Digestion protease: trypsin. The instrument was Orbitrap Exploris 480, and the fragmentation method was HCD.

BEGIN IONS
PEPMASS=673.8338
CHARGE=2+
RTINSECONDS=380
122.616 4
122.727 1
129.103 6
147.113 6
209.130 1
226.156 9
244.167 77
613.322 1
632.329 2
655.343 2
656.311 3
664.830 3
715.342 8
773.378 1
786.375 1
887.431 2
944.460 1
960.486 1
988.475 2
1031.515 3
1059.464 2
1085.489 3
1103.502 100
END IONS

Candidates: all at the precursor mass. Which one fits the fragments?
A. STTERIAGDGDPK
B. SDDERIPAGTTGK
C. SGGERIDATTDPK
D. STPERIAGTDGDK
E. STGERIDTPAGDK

SGGERIDATTDPK, choice C.

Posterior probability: 99%
Assignments: y1-H2O+ at 129.103 | y1+ at 147.113 | y2-H2O+ at 226.156 | y2+ at 244.167 | y6+ at 632.329 | prec-H2O++ at 664.830 | b7+ at 715.342 | b8+ at 786.375 | b9+ at 887.431 | a10+ at 960.486 | b10+ at 988.475 | b11-H2O+ at 1085.489 | b11+ at 1103.502